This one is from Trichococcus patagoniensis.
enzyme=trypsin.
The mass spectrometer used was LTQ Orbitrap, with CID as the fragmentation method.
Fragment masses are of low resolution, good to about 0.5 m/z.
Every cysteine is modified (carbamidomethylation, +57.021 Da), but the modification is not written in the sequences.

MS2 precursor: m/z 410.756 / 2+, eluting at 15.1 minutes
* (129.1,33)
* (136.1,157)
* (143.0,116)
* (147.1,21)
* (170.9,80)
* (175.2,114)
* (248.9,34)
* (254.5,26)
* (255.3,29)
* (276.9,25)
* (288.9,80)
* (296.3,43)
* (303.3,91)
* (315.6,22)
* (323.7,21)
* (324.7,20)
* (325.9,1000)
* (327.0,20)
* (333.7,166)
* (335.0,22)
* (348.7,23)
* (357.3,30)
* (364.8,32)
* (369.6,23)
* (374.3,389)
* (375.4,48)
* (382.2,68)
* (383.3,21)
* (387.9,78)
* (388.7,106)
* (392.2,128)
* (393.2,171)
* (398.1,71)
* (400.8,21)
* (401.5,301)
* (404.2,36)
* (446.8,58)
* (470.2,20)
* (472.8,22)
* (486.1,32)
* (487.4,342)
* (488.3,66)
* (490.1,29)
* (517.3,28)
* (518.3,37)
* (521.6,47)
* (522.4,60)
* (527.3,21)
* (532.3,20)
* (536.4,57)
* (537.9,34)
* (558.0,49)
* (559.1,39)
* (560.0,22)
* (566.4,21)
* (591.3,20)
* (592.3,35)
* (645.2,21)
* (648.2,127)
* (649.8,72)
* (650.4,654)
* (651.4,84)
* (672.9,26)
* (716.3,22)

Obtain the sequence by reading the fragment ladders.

The precursor ion at m/z 410.756 carries charge 2+, so its neutral mass is 819.497 Da.

The y ladder begins at 19.018 (water plus a proton) and is read from the C-terminus:
y1 175.2: +156.2 = R
y2 303.3: +128.1 = K/Q
y3 374.3: +71.0 = A
y4 487.4: +113.1 = L/I
y5 650.4: +163.0 = Y
Last y ion to MH+: 170.1 = perhaps A + V, or G + L/I (order unknown)

Combined: [170.1]YLA(K/Q)R. These steps give only the mass of each gap. L stands for leucine or isoleucine, which have the same mass.

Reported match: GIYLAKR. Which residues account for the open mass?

170.1: GI, 170.106 by calculation
The whole peptide comes to 819.497 Da, against 819.497 measured.

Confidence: 0.99
Ions assigned:
- y5²⁺, 325.9
- y5, 650.4
- y3, 374.3
- y4, 487.4
- precursor-H2O²⁺, 401.5
- imm(Y), 136.1
- a2, 143.0
- y1, 175.2
- y2, 303.3
- y5 13C, 651.4
- y4 13C, 488.3
- y3 13C, 375.4
- b5, 518.3